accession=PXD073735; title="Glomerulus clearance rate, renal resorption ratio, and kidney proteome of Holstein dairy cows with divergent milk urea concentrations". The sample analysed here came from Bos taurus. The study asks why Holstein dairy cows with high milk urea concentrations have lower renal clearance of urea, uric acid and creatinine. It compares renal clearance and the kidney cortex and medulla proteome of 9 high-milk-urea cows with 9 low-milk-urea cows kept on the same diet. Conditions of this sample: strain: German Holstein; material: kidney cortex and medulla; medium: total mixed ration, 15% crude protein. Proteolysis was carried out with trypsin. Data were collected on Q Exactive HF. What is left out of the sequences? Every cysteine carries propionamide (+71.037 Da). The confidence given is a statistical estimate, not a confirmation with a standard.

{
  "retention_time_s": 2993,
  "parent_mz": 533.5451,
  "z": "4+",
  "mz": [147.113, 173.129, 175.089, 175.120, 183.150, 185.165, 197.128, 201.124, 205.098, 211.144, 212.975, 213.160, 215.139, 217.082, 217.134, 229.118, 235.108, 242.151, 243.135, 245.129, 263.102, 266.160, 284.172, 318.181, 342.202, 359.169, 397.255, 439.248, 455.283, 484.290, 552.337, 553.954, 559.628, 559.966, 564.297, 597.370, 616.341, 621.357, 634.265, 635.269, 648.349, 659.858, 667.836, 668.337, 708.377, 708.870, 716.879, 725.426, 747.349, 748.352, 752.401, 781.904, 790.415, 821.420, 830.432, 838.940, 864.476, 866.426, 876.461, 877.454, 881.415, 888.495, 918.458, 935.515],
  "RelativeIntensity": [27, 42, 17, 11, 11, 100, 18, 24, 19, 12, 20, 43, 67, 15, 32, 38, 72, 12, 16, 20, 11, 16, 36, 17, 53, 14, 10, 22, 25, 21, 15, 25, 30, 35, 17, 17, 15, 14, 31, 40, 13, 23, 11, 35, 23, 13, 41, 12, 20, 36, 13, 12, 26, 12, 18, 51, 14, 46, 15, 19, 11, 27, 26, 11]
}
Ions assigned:
y1 +K	147.11
y2 +H	284.17
y3 +I	397.26
y4 +S	484.29
y5 +L	597.37
y6 +Q	725.43
y7 +Y	888.50
y10 2+ +TNK	616.34
y11 2+ +S	659.86
y12 2+ +N	716.88
y13 2+ +F	790.42
y14 2+ +P	838.94
y14 3+	559.63
b2 +IV	213.16
b3 +E	342.20
b4 +I	455.28
b5 +P	552.34
y2-H2O	266.16
y13-NH3 2+	781.90
y14-NH3 2+	830.43
a2	185.17
internal PFN	359.17
y14 3+ 13C	559.97
Plausible peptides:
- IVEIPFNSTNKYQLSIHK (99%)
Elemental formula: C98H155N25O28
Calculated mass: 2130.1473 Da
Error: +1.9 ppm
Bonds covered: 14 of 17
From protein: Sodium/potassium-transporting ATPase subunit alpha-1 (ATP1A1, Q08DA1)
Protein positions: 475-492
Organism: Bos taurus
Order not shown by the fragments: I1-V2, T9-K11